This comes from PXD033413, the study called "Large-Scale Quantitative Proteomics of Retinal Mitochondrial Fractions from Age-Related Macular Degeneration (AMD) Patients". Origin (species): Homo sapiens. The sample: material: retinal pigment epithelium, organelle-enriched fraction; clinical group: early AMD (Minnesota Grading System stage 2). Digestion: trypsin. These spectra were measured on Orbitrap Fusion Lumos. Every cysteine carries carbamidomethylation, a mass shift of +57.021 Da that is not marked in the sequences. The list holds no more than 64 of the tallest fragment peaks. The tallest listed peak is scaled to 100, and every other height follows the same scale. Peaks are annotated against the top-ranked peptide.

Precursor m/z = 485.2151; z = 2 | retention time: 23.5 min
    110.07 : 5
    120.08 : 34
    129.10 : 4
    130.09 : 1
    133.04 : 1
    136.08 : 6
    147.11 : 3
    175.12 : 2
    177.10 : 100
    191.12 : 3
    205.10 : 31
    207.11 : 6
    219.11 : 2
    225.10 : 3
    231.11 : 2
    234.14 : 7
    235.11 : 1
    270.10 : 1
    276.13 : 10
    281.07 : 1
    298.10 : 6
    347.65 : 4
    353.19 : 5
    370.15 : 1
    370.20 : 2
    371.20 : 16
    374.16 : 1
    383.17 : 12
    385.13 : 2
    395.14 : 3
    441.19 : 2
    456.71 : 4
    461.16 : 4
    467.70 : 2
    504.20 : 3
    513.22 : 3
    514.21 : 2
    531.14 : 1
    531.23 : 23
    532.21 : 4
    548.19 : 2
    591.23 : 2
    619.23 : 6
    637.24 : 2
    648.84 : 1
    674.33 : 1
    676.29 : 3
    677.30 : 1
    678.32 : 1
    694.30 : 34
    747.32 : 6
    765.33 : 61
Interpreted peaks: y(1) 147.11, y(2) 234.14, y(3) 371.20, y(4) 531.23, y(5) 694.30, y(5)++ 347.65, y(6) 765.33, y(6)++ 383.17, y(7)++ 456.71, b(2) 205.10, b(3) 276.13, y(1)-H2O 129.10, y(1)-NH3 130.09, y(3)-H2O 353.19, y(4)-H2O 513.22, y(5)-H2O 676.29, y(6)-H2O 747.32, y(6)-H2O++ 374.16, a(2) 177.10, internal FA-CO 191.12, internal AY-CO 207.11, internal FA 219.11, internal HS 225.10, internal AY 235.11, internal CH-CO 270.10, internal CH 298.10, internal CHS 385.13, internal AYC 395.14, internal YCH 461.16, internal YCHS 548.19, Imm-H 110.07, Imm-F 120.08, Imm-C(cam) 133.04, Imm-Y 136.08
Candidates, best first:
1. GFAYCHSK, probability 99%
Formula: C43H60N12O12S; Monoisotopic mass: 968.4174 Da; Error: -1.8 ppm; Explained intensity: 92%; Backbone bonds with an ion: 7 of 7; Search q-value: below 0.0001; Source protein: Retinol dehydrogenase 12 (RDH12, Q96NR8); Location: 197-204; Organism: Homo sapiens; Observed mass: 968.416 Da; Residues the ladder does not order: none